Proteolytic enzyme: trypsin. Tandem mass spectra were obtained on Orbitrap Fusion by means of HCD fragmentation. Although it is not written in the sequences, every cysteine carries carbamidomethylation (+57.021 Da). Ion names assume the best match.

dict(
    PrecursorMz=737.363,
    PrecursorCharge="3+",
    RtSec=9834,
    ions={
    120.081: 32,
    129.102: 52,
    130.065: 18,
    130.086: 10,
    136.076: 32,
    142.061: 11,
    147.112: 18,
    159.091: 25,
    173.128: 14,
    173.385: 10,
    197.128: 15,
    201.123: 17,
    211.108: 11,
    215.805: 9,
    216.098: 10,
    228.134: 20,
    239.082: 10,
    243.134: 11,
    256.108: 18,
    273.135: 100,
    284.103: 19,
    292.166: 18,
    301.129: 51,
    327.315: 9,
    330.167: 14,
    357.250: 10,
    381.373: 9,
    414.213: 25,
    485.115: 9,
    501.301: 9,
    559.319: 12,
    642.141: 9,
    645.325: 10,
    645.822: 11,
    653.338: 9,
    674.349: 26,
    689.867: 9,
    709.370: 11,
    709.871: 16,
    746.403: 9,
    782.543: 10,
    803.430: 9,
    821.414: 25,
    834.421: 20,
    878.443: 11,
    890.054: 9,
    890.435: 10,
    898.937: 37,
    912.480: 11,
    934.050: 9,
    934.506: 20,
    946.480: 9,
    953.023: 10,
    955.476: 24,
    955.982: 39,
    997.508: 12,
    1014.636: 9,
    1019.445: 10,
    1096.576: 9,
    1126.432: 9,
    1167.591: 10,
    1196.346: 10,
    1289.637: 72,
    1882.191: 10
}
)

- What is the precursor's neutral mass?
  2209.067 Da; that is (m/z − 1.00728) times 3.

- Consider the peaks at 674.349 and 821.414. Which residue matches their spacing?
  The two peaks differ by 147.065; this matches phenylalanine (F), residue mass 147.068.

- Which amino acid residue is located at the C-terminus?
  That is lysine (K).

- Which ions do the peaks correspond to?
  y1 (147.112); y6 (559.319); y7 (674.349); y8 (821.414); y9 (934.506); y12 (1289.637); y12++ (645.325); y13++ (709.370); y15++ (834.421); y16++ (898.937); y17++ (955.476); b2 (301.129); b3 (414.213); y1-H2O (129.102); y1-NH3 (130.086); y16-NH3++ (890.435); y17-H2O++ (946.480); b2-NH3 (284.103); a2 (273.135); int GAV (228.134); int LE (243.134); int YK (292.166); int LES (330.167); Imm-F (120.081); Imm-Y (136.076); Imm-W (159.091); y12++ isotope (645.822); y13++ isotope (709.871); y17++ isotope (955.982)

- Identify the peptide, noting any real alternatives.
  NWLESYKPEELFDANGAVK
Certainty: secure

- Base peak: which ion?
  The peak at m/z 273.135 belongs to a2, i.e. the first 2 residues (NW), charge 1+, minus CO.

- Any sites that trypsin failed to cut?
  Count: 0.

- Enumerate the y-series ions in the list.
  y1, y6, y7, y8, y9, y12, y13, y15, y16 and y17.

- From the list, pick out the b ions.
  b2 and b3.